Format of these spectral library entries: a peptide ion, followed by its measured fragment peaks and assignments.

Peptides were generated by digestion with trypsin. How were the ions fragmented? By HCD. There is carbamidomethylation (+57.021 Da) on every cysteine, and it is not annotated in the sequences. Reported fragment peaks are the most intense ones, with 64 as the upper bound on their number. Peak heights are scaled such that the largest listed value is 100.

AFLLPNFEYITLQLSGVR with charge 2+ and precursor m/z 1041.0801
147.113 : 4
159.113 : 7
175.119 : 6 y1
181.876 : 4
181.988 : 5
183.150 : 4
187.108 : 3
191.118 : 27 a2
199.181 : 5
201.124 : 5 internal-LS
212.103 : 24 internal-PN
219.113 : 82 b2
277.118 : 4 internal-FE
287.176 : 7
331.210 : 5 y3
332.197 : 66 b3
341.145 : 4
343.092 : 6
359.171 : 14 internal-PNF
363.187 : 7
371.085 : 7
381.901 : 4
418.242 : 8 y4
445.284 : 4 b4
488.215 : 11 internal-PNFE
510.260 : 3
531.328 : 7 y5
556.738 : 4
563.789 : 4
573.323 : 12
651.281 : 10 internal-PNFEY
659.384 : 10 y6
660.365 : 11
671.703 : 4
764.364 : 5 internal-PNFEYI
772.468 : 7 y7
788.418 : 4
811.778 : 5
818.935 : 8 y14^2+
820.289 : 6
820.779 : 9
842.787 : 16
843.302 : 14
847.404 : 4
859.448 : 7
873.517 : 29 y8
875.991 : 5
876.480 : 4
972.545 : 8
978.004 : 6
986.599 : 19 y9
987.622 : 7
1090.483 : 4
1149.663 : 21 y10
1190.579 : 5
1213.689 : 5
1278.704 : 18 y11
1294.672 : 6
1425.763 : 17 y12
1523.784 : 5
1539.805 : 6 y13
1620.852 : 6
1636.874 : 100 y14
1749.936 : 6 y15
Match probability: 0.99

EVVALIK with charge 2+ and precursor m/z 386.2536
55.055 : 6
56.050 : 4
69.071 : 2
70.066 : 8
72.082 : 100 immonium V
73.048 : 4
84.045 : 10 immonium E-H2O
84.081 : 10 immonium K-NH3
86.097 : 63 immonium L/I
87.056 : 3
91.058 : 8
102.056 : 8 a1
104.053 : 6
110.072 : 5
120.081 : 8
129.103 : 15 y1-H2O
130.087 : 11 y1-NH3
136.076 : 16
143.118 : 5 internal-VA-CO
147.113 : 27 y1
149.045 : 2
157.134 : 6 internal-AL-CO
159.113 : 3
167.056 : 10
168.056 : 3
171.113 : 8 internal-VA
173.129 : 5
175.119 : 5
183.113 : 33
185.129 : 7 internal-AL
187.108 : 8
199.181 : 4
201.124 : 19 a2
211.108 : 5 b2-H2O
221.084 : 3
225.043 : 26
226.043 : 16
227.040 : 7
229.119 : 3 b2
235.107 : 2
239.095 : 16
241.093 : 6
242.187 : 2 y2-H2O
244.166 : 8
249.160 : 6
251.121 : 2
260.197 : 16 y2
282.181 : 2
284.197 : 11 internal-VAL
295.103 : 2
296.105 : 4
297.103 : 2
299.062 : 4
300.063 : 5
301.060 : 2
310.177 : 15 b3-H2O
314.116 : 2
315.167 : 3
373.281 : 9 y3
381.214 : 4 b4-H2O
444.319 : 24 y4
494.302 : 3 b5-H2O
543.387 : 14 y5
559.345 : 3
Match probability: 0.99

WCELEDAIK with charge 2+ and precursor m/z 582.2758
84.045 : 27 immonium E-H2O
84.082 : 23 immonium K-NH3
86.097 : 100 immonium L/I
88.040 : 9 immonium D
101.072 : 19
102.056 : 16 immonium E
104.053 : 8
110.072 : 21
120.081 : 16
129.066 : 5
129.103 : 22 y1-H2O
130.065 : 21
130.087 : 21 y1-NH3
132.081 : 20
133.043 : 6 immonium C(cam)
133.061 : 7
136.076 : 30
140.071 : 6
143.118 : 5
147.113 : 31 y1
158.093 : 6
159.092 : 100 immonium W
170.060 : 48
171.113 : 5
173.129 : 22
175.120 : 19
183.113 : 5
185.093 : 8
187.087 : 9
187.108 : 13
197.129 : 7
199.181 : 11
201.123 : 9
204.113 : 9
215.103 : 10
215.139 : 9
242.150 : 5
244.093 : 5
247.090 : 5
249.098 : 5
251.103 : 14
260.198 : 8 y2
288.203 : 8
302.096 : 9
314.170 : 5
319.124 : 6 a2
331.235 : 8 y3
422.172 : 12
429.198 : 5 internal-LEDA
446.261 : 9 y4
516.314 : 6
558.236 : 5
575.303 : 8 y5
622.288 : 5
645.361 : 5
688.389 : 11 y6
708.369 : 5
715.374 : 5
779.404 : 7
817.432 : 13 y7
850.445 : 7
937.434 : 8
960.438 : 5 y8-NH3
977.460 : 16 y8
Match probability: 0.99